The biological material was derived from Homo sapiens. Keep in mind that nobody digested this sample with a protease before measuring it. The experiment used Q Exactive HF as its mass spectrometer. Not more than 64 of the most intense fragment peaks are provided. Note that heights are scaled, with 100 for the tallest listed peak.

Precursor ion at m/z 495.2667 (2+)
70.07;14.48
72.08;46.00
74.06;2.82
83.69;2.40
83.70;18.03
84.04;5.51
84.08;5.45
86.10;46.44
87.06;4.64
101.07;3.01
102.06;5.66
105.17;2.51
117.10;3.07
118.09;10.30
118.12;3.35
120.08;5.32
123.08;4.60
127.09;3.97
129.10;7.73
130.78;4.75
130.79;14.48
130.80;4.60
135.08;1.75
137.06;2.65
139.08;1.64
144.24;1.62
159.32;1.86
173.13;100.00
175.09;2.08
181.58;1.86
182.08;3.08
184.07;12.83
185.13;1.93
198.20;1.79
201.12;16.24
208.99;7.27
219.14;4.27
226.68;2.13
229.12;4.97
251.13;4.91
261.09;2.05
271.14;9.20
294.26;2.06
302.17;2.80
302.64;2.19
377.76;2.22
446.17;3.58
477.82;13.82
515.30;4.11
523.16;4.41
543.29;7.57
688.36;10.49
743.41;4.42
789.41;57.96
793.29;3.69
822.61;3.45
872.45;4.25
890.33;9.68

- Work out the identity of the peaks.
  y(1)	118.09
y(6)	688.36
y(7)	789.41
b(2)	201.12
b(3)	302.17
b(5)	515.30
b(7)	743.41
b(8)	872.45
y(2)-18	229.12
a(2)	173.13
imm V	72.08
imm T	74.06
imm E-18	84.04
imm L/I	86.10
imm E	102.06

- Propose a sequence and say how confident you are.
  1. SLTGRLDEV - 99%